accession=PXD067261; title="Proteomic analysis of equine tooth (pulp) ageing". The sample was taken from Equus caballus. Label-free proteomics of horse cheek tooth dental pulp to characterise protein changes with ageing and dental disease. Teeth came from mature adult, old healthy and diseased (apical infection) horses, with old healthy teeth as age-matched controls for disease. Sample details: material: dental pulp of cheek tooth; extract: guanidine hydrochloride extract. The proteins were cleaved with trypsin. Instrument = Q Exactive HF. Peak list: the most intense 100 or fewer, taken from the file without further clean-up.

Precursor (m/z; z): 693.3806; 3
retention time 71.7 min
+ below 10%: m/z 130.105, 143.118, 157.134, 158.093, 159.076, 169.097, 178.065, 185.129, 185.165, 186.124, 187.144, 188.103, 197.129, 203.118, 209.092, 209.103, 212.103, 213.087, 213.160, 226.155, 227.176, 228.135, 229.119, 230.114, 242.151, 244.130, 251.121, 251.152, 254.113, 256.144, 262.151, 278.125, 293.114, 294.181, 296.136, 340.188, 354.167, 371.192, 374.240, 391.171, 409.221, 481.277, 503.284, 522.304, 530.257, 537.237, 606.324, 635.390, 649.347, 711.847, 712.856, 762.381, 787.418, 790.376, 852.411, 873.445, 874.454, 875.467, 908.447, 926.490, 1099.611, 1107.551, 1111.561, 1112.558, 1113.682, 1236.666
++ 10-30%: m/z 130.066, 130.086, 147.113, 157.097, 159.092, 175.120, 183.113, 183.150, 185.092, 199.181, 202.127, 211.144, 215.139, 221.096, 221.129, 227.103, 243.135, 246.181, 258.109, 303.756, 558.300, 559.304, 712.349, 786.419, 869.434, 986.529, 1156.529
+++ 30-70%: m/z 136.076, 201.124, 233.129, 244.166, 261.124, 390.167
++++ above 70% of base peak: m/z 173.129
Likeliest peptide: SLQELLSAHILSPWGAEVK
Conf.: secure
Next best: none
Modifications: none | Molecular formula: C95H152N24O28 | Calculated monoisotopic mass: 2077.1208 Da | Intensity explained: 33% | Backbone bonds with an ion: 10 of 18 | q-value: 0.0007 | Protein: Poly [ADP-ribose] polymerase (PARP1, A0A3Q2HCI1) | Location: 468-486 | Order not fixed by the main ion series: S1-L2, E4-A8, P13-W14, G15-E17
Annotation:
y1	147.113
y2	246.181
y5	503.284
y7	786.419
y8	873.445
y9	986.529
y10	1099.611
y11	1236.666
y16^2	875.467
b2	201.124
y1-NH3	130.086
b2-H2O	183.113
a2	173.129
int(GAE)	258.109
int(SAH-H2O)	278.125
int(SAH)	296.136
int(LQE)	371.192
int(LSAH)	409.221
Imm-W	159.092
b2 iso1	202.127
y7 iso1	787.418
y8 iso1	874.454